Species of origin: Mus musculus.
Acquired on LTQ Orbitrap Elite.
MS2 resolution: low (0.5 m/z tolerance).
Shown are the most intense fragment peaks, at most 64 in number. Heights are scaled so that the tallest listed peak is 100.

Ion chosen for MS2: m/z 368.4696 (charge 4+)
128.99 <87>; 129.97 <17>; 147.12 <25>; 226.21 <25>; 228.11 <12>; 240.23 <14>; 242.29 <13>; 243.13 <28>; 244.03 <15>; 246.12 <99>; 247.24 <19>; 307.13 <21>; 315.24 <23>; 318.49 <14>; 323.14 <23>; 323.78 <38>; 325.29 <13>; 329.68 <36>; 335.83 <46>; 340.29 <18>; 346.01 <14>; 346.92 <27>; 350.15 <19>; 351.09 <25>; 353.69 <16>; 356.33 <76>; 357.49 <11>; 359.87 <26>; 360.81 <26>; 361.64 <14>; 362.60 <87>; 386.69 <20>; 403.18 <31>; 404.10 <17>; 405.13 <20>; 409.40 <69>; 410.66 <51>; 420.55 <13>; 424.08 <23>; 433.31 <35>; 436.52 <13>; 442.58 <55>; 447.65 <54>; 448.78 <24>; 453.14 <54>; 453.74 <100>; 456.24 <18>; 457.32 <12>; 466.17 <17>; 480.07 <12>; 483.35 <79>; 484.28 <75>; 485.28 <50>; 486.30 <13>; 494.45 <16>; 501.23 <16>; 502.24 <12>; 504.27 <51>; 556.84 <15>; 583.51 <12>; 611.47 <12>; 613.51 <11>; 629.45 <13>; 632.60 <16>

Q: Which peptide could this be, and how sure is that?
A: (ac)-QSLIDELQKKVK
Match probability: 98%

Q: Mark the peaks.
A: y1 at 147.12, y2 at 246.12, b10+++ at 409.40, b11+++ at 442.58, y8++ at 494.45

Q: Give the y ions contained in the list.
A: y1, y2 and y8.

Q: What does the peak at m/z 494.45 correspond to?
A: Assignment for m/z 494.45: y8++, i.e. the last 8 residues (DELQKKVK), charge 2+.